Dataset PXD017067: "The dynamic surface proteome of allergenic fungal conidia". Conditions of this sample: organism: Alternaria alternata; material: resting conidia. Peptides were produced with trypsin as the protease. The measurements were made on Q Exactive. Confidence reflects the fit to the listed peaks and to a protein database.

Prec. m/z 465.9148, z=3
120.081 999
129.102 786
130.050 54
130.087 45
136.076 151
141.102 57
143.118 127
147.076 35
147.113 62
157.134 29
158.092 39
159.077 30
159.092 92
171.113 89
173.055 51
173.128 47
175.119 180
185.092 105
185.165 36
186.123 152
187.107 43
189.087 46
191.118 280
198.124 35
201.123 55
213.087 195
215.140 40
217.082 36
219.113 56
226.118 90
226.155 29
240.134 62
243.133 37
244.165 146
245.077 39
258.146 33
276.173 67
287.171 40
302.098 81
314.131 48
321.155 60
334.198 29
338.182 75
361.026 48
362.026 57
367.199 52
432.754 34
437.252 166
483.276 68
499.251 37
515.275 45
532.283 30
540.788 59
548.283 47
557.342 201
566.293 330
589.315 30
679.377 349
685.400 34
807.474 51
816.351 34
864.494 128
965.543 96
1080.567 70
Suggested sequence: FAPDTGKIEVYR 0.99
Molecular formula: C64H98N16O19; Calculated monoisotopic mass: 1394.7194 Da; Error: +2.3 ppm; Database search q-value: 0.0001; Neutral mass: 1394.723 Da; Stretches of unproven order: F1-A2
Annotated peaks:
immonium F 120.08
immonium Y 136.08
y1-NH3 158.09
int TG 159.08
y1 175.12
int PD-CO 185.09
int GK 186.12
int DT-CO 189.09
a2 191.12
int PD 213.09
int IE-CO 215.14
int DT 217.08
b2 219.11
int IE 243.13
int TGK 287.17
y2-NH3 321.16
y2 338.18
y7²⁺ 432.75
y3 437.25
y8²⁺ 483.28
int PDTGK 499.25
y9²⁺ 540.79
y4-H2O 548.28
y4 566.29
y10²⁺ 589.32
y5 679.38
y6 807.47
y7 864.49
y8 965.54
y9 1080.57